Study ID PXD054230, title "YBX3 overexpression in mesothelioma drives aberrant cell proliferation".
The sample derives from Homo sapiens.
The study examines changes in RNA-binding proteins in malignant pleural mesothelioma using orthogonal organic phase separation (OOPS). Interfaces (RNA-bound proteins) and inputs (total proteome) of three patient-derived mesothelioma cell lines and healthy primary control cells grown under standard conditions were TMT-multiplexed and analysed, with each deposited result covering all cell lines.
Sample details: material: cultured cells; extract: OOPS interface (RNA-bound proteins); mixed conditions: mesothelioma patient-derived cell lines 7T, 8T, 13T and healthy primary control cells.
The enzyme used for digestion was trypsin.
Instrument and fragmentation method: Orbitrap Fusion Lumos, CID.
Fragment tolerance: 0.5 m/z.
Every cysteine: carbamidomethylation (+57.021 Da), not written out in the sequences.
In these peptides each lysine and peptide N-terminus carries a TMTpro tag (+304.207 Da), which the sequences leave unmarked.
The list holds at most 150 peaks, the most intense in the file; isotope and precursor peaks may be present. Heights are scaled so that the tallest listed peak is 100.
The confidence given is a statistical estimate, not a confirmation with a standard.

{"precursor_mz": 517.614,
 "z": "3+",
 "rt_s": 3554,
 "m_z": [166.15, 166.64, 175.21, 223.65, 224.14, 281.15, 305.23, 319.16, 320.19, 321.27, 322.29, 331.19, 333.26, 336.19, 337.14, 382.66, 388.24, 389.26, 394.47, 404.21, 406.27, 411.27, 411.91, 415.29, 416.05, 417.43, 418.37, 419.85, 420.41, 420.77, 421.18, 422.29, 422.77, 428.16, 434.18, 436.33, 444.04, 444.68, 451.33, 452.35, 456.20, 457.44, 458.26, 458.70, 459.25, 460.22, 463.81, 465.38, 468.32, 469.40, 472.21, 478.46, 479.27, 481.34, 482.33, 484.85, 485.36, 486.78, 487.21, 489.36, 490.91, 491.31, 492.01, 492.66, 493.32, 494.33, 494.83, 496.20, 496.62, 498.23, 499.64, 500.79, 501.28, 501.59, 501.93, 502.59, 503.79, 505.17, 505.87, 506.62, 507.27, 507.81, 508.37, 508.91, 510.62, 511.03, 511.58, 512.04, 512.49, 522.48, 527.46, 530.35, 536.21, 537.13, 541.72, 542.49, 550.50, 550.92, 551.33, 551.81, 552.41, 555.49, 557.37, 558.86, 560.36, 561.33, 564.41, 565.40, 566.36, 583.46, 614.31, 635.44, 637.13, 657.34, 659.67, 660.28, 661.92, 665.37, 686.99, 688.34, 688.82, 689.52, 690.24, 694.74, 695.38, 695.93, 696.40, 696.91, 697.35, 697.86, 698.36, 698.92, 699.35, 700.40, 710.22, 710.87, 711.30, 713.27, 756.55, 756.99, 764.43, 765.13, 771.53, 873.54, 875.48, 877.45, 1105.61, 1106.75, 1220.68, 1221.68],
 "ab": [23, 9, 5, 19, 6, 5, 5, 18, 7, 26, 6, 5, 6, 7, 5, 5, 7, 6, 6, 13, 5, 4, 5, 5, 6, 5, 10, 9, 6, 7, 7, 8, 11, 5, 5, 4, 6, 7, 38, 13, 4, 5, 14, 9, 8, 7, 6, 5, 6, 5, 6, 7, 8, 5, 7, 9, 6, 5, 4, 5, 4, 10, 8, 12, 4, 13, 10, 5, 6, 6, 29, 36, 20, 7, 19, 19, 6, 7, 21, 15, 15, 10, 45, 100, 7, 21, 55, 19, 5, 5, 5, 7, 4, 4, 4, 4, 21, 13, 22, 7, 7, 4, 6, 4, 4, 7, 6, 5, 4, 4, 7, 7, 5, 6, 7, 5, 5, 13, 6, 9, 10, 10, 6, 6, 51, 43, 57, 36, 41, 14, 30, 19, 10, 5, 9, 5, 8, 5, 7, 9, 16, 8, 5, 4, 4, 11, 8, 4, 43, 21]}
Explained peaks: 175.21 y1 | 331.19 y2 | 166.15 y2(2+) | 223.65 y3(2+) | 561.33 y4 | 500.79 y8(2+) | 436.33 b1 | 551.33 b2 | 665.37 b3 | 764.43 b4 | 877.45 b5 | 1105.61 b7 | 1220.68 b8 | 688.82 b9(2+) | 511.58 parent-18(3+) | 1106.75 b7 isotope | 1221.68 b8 isotope
Proposed sequence: MDNVLIDDRR
ID confidence: very likely, 90%
Modified residues: only the fixed ones | Molecular formula: C58[13C]7H112N18[15N]2O21S | Monoisotopic mass: 1549.8207 Da | Explained intensity: 17% | Cleavages seen: 9 of 9 | From protein: Peptidyl-prolyl cis-trans isomerase-like 4 (PPIL4, Q8WUA2) | Residues: 301-310 | Observed mass: 1549.820 Da